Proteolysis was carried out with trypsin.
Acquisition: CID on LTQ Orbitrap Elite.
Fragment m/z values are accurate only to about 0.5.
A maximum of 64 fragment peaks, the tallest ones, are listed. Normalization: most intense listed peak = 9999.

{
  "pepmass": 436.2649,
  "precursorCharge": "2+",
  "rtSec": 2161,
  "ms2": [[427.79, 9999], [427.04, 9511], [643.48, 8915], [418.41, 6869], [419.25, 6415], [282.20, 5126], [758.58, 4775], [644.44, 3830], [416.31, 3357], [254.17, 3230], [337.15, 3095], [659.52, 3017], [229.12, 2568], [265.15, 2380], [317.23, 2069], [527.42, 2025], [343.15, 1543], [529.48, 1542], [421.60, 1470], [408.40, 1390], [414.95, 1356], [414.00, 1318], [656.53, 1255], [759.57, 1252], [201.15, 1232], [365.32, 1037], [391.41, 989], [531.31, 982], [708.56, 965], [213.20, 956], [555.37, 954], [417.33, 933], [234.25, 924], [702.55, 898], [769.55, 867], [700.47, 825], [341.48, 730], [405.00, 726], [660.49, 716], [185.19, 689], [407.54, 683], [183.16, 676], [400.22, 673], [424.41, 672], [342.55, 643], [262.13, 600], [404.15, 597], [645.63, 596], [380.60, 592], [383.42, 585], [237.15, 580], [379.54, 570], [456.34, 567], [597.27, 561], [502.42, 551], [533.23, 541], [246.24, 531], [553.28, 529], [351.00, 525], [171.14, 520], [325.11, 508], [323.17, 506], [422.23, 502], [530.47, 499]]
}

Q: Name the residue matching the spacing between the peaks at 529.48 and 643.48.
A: gap=114.00; residue=asparagine (N); residue mass=114.04

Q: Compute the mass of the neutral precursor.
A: 870.515 Da, calculated as (m/z − 1.00728) × 2.

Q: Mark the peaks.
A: 246.24 is y2 +VK | 317.23 is y3 +A | 416.31 is y4 +V | 529.48 is y5 +I | 265.15 is y5²⁺ | 643.48 is y6 +N | 758.58 is y7 +D | 229.12 is b2 +ID | 343.15 is b3 +N | 456.34 is b4 +I | 555.37 is b5 +V | 325.11 is b3-H2O | 201.15 is a2 | 427.04 is precursor-H2O²⁺ | 417.33 is y4 13C | 530.47 is y5 13C | 644.44 is y6 13C | 759.57 is y7 13C

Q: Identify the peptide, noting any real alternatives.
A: IDNIVAVK
Assignment confidence: firm